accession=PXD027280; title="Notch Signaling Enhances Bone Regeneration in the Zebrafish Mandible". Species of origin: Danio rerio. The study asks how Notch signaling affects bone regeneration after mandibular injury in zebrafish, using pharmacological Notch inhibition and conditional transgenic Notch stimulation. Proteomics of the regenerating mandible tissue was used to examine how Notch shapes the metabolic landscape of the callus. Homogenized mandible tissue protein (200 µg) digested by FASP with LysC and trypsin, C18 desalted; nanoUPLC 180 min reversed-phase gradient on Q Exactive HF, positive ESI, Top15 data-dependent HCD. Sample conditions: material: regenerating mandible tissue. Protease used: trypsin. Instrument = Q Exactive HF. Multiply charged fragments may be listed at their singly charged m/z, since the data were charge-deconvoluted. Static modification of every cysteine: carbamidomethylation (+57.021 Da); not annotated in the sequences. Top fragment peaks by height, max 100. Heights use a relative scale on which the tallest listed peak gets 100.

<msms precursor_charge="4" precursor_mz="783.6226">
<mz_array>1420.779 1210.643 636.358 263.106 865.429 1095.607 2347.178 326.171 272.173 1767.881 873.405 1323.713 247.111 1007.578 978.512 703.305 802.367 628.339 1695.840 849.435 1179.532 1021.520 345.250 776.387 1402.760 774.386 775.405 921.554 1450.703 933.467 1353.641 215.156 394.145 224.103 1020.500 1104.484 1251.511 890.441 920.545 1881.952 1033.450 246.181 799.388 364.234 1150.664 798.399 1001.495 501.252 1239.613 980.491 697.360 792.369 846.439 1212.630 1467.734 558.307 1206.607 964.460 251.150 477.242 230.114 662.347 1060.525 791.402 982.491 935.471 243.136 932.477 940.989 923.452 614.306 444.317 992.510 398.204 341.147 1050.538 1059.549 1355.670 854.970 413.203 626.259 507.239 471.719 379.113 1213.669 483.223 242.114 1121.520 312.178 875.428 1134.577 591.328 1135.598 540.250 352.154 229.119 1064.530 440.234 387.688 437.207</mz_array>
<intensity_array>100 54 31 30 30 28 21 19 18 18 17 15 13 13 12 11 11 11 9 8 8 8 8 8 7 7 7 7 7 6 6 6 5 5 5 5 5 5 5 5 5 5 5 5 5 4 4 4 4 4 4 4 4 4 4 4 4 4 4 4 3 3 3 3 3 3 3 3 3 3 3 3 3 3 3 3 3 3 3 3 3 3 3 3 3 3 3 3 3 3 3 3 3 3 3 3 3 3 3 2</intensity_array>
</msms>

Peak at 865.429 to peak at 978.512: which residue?
A difference of 113.083 is observed; it matches leucine or isoleucine (L/I), residue mass 113.084.

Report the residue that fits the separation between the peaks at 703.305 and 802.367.
Observed 99.062, residue mass 99.068, matched to valine (V).

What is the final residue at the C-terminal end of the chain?
Residue: arginine (R).

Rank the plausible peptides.
SSRDEQVACAM(ox)LATQLDNFLGGDPVQHR
Match confidence: 0.99

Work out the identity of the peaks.
* 312.178 = y2+
* 352.154 = b6++
* 379.113 = internal CAM(ox)
* 437.207 = b8++
* 440.234 = y3+
* 626.259 = b11++
* 636.358 = y5+
* 703.305 = b6+
* 798.399 = y14++
* 802.367 = b7+
* 865.429 = y8+
* 873.405 = b8+
* 932.477 = y17-NH3++
* 940.989 = y17++
* 978.512 = y9+
* 1104.484 = b10+
* 1121.520 = y20-NH3++
* 1239.613 = y11+
* 1251.511 = b11+
* 1450.703 = y13-NH3+
* 1467.734 = y13+
* 1767.881 = y16+